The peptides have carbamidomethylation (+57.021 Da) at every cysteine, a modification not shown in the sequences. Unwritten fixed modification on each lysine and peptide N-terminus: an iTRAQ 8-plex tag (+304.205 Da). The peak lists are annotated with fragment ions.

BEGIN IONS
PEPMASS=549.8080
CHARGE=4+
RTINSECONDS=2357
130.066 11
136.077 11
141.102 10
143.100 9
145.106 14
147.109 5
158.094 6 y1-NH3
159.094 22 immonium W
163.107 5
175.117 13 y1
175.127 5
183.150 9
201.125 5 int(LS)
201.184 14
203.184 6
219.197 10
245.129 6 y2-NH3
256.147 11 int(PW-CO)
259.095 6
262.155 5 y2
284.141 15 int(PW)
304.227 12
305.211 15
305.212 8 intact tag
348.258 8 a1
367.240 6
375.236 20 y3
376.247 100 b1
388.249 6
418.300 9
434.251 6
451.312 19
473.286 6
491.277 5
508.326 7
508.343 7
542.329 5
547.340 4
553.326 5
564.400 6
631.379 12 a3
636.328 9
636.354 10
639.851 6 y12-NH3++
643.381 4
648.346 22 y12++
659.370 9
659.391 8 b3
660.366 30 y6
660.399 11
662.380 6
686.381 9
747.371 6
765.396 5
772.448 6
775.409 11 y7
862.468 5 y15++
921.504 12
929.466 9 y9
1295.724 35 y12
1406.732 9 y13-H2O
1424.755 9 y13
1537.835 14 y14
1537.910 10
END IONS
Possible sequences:
1) APWLEPLRGPN(deam)GLDLSR: near certain
PTMs: deamidation on N11
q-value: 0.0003

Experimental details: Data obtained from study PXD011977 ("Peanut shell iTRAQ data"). Species sampled: Arachis hypogaea. Conditions of this sample: run type: fraction series; material: shell; extract: high-pH reversed-phase peptide fraction; itraq channels: mixed treatment conditions. The digesting enzyme was trypsin. The instrument was TripleTOF 5600.